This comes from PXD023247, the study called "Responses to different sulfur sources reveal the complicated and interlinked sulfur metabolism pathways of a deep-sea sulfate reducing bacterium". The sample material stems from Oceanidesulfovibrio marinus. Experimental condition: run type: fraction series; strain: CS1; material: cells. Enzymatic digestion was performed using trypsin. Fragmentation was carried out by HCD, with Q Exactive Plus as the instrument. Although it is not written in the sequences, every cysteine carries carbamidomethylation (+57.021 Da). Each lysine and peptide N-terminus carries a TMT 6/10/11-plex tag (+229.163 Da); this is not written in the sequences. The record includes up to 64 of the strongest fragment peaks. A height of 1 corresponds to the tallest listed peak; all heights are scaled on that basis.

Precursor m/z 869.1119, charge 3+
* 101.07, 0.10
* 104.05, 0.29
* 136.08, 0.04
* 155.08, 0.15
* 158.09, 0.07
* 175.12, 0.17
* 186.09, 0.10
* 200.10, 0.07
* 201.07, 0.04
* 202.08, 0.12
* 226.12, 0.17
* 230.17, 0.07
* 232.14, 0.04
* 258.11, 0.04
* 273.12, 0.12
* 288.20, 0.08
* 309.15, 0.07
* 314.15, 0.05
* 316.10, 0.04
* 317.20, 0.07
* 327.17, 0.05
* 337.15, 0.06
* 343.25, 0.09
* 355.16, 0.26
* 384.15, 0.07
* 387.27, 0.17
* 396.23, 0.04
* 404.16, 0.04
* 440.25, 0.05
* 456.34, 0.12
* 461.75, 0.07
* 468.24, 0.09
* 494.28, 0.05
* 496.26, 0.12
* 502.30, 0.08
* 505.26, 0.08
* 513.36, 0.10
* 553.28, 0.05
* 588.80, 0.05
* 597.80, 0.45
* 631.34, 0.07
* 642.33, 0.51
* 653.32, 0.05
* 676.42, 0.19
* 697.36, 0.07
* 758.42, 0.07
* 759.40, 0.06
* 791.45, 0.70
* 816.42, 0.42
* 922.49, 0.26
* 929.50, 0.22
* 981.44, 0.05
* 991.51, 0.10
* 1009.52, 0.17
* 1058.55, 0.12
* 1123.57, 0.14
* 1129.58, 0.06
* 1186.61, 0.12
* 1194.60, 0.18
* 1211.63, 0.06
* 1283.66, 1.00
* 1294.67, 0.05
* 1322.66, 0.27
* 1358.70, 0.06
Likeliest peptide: LLGYDMSNAQPGAELGQEDVLR, 0.99
Modified residues: only the fixed ones
Precursor mass error: +3.2 ppm
Matched intensity: 81%
Bond coverage: 21 of 21
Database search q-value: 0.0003
Protein: Type IV pilus assembly protein PilM (DQK91_13395, A0A6P1ZGK6)
Position in protein: 324-345
Taxon: Oceanidesulfovibrio marinus
Order not shown by the fragments: none
Interpreted peaks: 175.12: y1, 288.20: y2, 387.27: y3, 502.30: y4, 631.34: y5, 759.40: y6, 816.42: y7, 929.50: y8, 1058.55: y9, 1129.58: y10, 1186.61: y11, 1283.66: y12, 642.33: y12 2+, 343.25: b1, 456.34: b2, 513.36: b3, 676.42: b4, 791.45: b5, 922.49: b6, 1009.52: b7, 1123.57: b8, 1194.60: b9, 1322.66: b10, 158.09: y1-NH3, 697.36: y13-H2O 2+, 991.51: b7-H2O, 1294.67: a10, 155.08: int(PG), 186.09: int(NA), 200.10: int(AQ), 202.08: int(SN), 226.12: int(QP), 258.11: int(QE), 273.12: int(SNA), 314.15: int(NAQ), 355.16: int(PGAE), 404.16: int(MSNA), 468.24: int(PGAEL), 101.07: imm. Q, 104.05: imm. M, 136.08: imm. Y, 230.17: whole tag